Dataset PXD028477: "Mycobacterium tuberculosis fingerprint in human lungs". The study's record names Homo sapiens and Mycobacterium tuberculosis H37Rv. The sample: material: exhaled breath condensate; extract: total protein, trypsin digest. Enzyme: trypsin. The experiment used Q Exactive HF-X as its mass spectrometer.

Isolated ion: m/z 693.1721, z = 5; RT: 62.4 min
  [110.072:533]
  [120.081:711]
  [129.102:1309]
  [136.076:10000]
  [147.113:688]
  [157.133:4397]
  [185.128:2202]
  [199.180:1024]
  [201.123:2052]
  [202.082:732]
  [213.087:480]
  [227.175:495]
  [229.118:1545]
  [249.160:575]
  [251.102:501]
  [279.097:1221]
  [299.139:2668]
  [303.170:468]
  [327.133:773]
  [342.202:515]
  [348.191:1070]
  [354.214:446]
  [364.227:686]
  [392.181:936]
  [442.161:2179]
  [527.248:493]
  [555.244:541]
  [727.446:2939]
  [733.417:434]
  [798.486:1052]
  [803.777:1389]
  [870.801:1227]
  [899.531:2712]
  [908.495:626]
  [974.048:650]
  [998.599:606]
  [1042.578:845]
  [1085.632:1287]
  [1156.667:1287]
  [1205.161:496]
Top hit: ALYYDLISNPDIHGTYKDLLASVTAPQKNLK (prob. 90%)
Modifications: none
Matched intensity: 95%
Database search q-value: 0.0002
Stretches of unproven order: A1-L2, Y4-L6, S8-N9, P10-I12, G14-L20, P26-L30
Fragment annotation: Imm-H at 110.072 | y1-H2O+ at 129.102 | Imm-Y at 136.076 | y1+ at 147.113 | a2+ at 157.133 | b2+ at 185.128 | internal-LI-CO at 199.180 | internal-IS at 201.123 | internal-SN at 202.082 | internal-PD at 213.087 | internal-LI at 227.175 | internal-DL at 229.118 | internal-YD-CO at 251.102 | internal-YD at 279.097 | internal-YY-CO at 299.139 | internal-YY at 327.133 | internal-DLI at 342.202 | b3+ at 348.191 | internal-PQK at 354.214 | y6++ at 364.227 | internal-YDL at 392.181 | internal-YYD at 442.161 | internal-LYYD at 555.244 | y6+ at 727.446 | y7+ at 798.486 | y22+++ at 803.777 | y24+++ at 870.801 | y8+ at 899.531 | y25+++ at 908.495 | y18++ at 974.048 | y9+ at 998.599 | y19++ at 1042.578 | y10+ at 1085.632 | y11+ at 1156.667 | y22++ at 1205.161